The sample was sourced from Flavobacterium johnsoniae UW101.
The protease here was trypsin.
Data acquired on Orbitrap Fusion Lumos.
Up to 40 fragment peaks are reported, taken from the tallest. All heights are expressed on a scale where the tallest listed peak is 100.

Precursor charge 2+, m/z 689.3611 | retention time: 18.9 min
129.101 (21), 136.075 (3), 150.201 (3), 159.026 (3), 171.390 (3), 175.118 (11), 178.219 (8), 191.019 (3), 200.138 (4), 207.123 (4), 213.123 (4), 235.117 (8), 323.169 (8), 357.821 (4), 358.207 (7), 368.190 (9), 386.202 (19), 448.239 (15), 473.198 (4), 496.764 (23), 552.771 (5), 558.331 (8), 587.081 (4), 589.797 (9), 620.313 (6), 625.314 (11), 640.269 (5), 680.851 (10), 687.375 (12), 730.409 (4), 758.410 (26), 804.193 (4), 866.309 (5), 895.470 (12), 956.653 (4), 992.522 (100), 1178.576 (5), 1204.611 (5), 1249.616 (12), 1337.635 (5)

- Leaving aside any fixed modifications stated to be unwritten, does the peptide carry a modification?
  No modifications to list.

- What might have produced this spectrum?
  KAGEPHAEVNAVR
Probability correct: 99%

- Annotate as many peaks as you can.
  y1 175.118, b2 200.138, internal-PH-CO 207.123, internal-PH 235.117, a4 358.207, b4-H2O 368.190, b4 386.202, y8^2 448.239, y9^2 496.764, b11^2 552.771, y5 558.331, y11^2 589.797, b6 620.313, y12^2 625.314, prec-NH3^2 680.851, y6 687.375, y7 758.410, y8 895.470, y9 992.522, y11 1178.576, y12 1249.616

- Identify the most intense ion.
  m/z 992.522 = y9; the last 9 residues (PHAEVNAVR), charge 1+.

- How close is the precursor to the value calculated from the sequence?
  Computed m/z 689.3653, giving -6.1 ppm error.

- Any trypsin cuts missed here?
  Missed cleavages: 1; C-terminal to K1.